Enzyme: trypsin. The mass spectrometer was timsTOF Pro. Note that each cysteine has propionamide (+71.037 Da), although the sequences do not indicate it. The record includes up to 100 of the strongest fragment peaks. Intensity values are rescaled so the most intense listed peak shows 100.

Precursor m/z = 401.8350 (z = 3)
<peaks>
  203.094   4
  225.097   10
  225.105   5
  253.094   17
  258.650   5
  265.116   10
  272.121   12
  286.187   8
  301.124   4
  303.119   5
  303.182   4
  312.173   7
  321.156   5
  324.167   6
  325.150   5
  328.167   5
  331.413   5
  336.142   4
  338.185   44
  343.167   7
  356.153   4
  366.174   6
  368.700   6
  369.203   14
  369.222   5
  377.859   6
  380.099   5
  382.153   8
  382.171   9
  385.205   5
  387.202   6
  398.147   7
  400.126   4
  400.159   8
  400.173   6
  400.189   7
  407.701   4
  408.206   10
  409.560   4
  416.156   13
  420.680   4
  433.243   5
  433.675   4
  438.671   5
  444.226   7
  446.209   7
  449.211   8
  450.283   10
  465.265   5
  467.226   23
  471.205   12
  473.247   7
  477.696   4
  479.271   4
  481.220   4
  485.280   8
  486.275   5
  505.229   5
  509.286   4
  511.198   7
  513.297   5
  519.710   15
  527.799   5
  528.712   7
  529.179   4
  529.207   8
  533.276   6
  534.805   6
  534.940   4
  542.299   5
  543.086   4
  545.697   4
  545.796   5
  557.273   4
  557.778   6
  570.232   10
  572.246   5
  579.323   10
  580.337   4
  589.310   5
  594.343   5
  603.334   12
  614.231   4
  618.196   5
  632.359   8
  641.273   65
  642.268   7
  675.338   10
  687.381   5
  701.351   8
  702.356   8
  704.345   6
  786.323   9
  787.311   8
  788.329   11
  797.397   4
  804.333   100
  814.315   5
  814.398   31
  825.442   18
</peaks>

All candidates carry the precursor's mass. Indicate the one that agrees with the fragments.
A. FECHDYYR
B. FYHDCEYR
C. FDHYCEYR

Pick C, FDHYCEYR.

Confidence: very high
What each peak is:
ion	m/z
y2-NH3+	321.16
y2+	338.19
b3-H2O+	382.15
b3+	400.16
internal-DHY	416.16
y3-H2O+	449.21
y3+	467.23
y6++	471.21
y7-H2O++	519.71
y7++	528.71
y4+	641.27
y5-H2O+	786.32
y5-NH3+	787.31
y5+	804.33